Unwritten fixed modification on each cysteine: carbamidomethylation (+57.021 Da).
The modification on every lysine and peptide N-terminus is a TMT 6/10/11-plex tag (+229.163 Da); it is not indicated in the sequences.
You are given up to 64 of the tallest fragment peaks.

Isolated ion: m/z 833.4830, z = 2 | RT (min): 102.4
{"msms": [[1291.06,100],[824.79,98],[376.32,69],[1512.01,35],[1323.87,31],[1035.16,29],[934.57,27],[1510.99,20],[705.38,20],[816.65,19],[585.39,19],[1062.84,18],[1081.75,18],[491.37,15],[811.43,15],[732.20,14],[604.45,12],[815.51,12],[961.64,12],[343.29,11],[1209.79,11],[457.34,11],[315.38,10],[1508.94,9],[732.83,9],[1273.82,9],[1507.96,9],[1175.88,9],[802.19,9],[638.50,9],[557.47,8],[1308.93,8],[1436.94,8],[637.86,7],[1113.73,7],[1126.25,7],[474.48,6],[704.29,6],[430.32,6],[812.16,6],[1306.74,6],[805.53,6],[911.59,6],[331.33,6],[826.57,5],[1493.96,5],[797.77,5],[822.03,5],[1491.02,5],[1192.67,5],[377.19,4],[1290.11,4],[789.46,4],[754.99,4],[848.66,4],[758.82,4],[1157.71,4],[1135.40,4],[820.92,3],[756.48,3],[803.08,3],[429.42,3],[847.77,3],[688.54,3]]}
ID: INQFTQTLDK
Probability: 99%
Mods: only the fixed ones
Mass error: +0.7 ppm
Intensity explained: 68%
Bonds covered: 8 of 9
From protein: 60S ribosomal protein L7a (PAPYR_7921, Q3SAE0)
Residues: 80-89
Species: Paratrimastix pyriformis
Order not shown by the fragments: T5-Q6
Annotated peaks: {"a1": 315.38, "b1": 343.29, "y1": 376.32, "y1 M+1": 377.19, "a2": 429.42, "b2": 457.34, "y2-NH3": 474.48, "y2": 491.37, "a3": 557.47, "b3": 585.39, "y3": 604.45, "y4-NH3": 688.54, "y4": 705.38, "b4": 732.20, "a5": 805.53, "b5-H2O or y5-H2O": 815.51, "b5-NH3 or y5-NH3": 816.65, "p-H2O 2+": 824.79, "y6": 934.57, "b6": 961.64, "b7": 1062.84, "y7": 1081.75, "b8-H2O": 1157.71, "b8": 1175.88, "y8-NH3": 1192.67, "y8": 1209.79, "b9-NH3": 1273.82, "b9": 1291.06, "y9-NH3": 1306.74, "y9": 1323.87}

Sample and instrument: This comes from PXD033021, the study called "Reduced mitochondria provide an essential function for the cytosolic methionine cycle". Organism: Paratrimastix pyriformis. Conditions of this sample: material: cells; tmt channels: differential centrifugation subcellular fractions (LOPIT). Digest: trypsin. The instrument was Orbitrap Fusion, and the fragmentation method was CID. Fragment tolerance: 0.5 m/z.